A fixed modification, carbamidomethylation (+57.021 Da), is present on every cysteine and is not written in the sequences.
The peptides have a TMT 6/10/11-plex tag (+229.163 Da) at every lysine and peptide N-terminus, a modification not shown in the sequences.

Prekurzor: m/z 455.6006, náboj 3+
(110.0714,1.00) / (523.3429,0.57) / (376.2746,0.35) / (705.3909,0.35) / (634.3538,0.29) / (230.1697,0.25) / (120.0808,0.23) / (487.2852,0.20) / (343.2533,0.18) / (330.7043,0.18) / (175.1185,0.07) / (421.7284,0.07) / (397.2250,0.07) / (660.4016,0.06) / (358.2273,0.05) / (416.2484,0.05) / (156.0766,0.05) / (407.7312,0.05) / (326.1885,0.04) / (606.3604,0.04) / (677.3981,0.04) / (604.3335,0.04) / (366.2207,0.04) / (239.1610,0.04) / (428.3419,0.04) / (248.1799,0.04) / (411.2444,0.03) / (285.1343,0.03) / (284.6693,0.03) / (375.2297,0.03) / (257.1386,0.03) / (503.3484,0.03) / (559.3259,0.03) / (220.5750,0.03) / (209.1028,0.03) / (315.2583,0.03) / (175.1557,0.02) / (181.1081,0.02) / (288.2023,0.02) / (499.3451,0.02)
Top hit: WAFAHFK
Estimated confidence: secure
PTMs: only the fixed ones | Molecular formula: C63[13C]8H99N13[15N]2O12 | Monoisotopic mass: 1363.7807 Da | Mass error: -0.5 ppm | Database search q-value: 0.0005 | Precursor neutral mass: 1363.780 Da
Ions assigned:
y1: 376.2746
y2: 523.3429
y3: 660.4016
y3^2: 330.7043
y4^2: 366.2207
b1: 416.2484
b2: 487.2852
b3: 634.3538
b4: 705.3909
b5^2: 421.7284
a3: 606.3604
a4: 677.3981
internal-AH-28: 181.1081
internal-AH: 209.1028
internal-HF-28: 257.1386
internal-HF: 285.1343
imm(H): 110.0714
imm(F): 120.0808
intact tag: 230.1697

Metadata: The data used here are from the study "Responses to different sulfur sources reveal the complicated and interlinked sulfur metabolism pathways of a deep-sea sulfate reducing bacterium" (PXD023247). Taxon: Oceanidesulfovibrio marinus. Conditions of this sample: run type: fraction series; strain: CS1; material: cells. The digest was prepared with trypsin. Acquisition details: instrument Q Exactive Plus, fragmentation HCD.